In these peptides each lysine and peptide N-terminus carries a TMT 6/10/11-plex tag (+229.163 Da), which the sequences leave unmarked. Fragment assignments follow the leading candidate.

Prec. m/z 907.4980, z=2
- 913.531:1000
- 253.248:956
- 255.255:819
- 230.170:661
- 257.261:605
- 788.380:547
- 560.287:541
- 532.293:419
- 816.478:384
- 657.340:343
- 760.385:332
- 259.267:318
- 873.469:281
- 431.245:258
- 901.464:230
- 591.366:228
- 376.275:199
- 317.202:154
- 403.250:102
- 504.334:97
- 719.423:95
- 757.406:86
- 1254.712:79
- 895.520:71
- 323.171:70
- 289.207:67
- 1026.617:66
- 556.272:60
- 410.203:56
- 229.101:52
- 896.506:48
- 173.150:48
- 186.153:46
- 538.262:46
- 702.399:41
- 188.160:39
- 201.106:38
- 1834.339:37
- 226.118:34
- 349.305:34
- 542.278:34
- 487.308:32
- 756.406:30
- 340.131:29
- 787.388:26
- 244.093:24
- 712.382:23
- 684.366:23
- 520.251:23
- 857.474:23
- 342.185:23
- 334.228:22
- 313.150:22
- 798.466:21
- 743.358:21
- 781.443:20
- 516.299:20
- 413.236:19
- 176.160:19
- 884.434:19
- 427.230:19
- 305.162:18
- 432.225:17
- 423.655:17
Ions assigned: internal PM-CO (201.106), internal PQ (226.118), internal PM (229.101), intact tag (230.170), internal NE (244.093), a1 (289.207), internal PQS (313.150), b1 (317.202), internal PPQ (323.171), internal PML (342.185), y1 (376.275), a2 (403.250), internal PPQS (410.203), b2-H2O (413.236), b2 (431.245), y2-NH3 (487.308), y2 (504.334), a3 (532.293), internal PPQSQ (538.262), b3-H2O (542.278), b3 (560.287), y3 (591.366), b4 (657.340), y4-NH3 (702.399), y4 (719.423), a5 (760.385), b5 (788.380), y5-H2O (798.466), y5 (816.478), a6 (873.469), b6-NH3 (884.434), y6-H2O (895.520), y6-NH3 (896.506), b6 (901.464), y6 (913.531), y7 (1026.617), y9 (1254.712)
Top candidate: SNEPMLPPQSQK (99%)
Modified residues: only the fixed ones | Molecular formula: C73[13C]8H134N18[15N]2O24S | Theoretical neutral mass: 1812.9810 Da | Precursor error: +0.3 ppm | Intensity explained: 66% | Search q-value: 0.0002 | Source protein: NADPH-dependent aldehyde reductase 1 (KIW84_040221, A0A9D4X4R2) | Residues: 3-14 | Taxon: Pisum sativum | Precursor neutral mass: 1812.981 Da

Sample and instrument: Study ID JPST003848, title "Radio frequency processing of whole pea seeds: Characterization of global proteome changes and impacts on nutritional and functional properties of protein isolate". Species of origin: Lathyrus oleraceus subsp. oleraceus. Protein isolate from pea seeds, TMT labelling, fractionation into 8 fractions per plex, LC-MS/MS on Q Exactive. Proteins were proteolysed with trypsin. Mass spectrometer used: Q Exactive.